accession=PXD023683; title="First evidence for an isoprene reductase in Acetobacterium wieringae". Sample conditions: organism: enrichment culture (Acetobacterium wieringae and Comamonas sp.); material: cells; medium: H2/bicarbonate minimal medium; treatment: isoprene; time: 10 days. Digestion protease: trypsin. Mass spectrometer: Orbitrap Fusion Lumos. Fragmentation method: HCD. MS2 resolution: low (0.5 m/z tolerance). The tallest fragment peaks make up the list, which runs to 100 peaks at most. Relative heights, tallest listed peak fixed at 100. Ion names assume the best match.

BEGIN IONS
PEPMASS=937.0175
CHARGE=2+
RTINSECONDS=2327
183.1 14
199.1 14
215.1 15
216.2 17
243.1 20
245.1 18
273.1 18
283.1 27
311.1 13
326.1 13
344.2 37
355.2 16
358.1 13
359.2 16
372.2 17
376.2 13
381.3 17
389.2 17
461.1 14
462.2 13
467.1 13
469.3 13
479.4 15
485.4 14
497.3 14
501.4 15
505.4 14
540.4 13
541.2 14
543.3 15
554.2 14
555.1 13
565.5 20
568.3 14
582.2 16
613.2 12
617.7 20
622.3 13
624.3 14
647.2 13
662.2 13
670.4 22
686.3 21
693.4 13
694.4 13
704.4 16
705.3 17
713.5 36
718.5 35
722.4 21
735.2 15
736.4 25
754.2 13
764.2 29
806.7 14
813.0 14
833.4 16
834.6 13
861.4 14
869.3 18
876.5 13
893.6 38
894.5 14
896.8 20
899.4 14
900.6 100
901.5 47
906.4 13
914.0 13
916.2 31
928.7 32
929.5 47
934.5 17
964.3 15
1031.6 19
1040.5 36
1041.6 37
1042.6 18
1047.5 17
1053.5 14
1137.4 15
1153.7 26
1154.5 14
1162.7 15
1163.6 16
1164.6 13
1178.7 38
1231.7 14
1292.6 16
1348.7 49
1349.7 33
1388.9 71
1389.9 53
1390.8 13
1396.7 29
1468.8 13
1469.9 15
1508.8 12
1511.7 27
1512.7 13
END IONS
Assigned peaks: 704.4 is y7+, 900.6 is y9+ +PV, 1031.6 is y10+ +M, 1178.7 is y11+ +F, 1388.9 is y13+ +PI, 485.4 is b5+, 582.2 is b6+ +P, 565.5 is b6-NH3+, 1053.5 is b10-NH3+, 1508.8 is b15-H2O+, 901.5 is y9+ 13C, 1389.9 is y13+ 13C
Candidates:
- GVINTPIFMPVGTQATVK: weak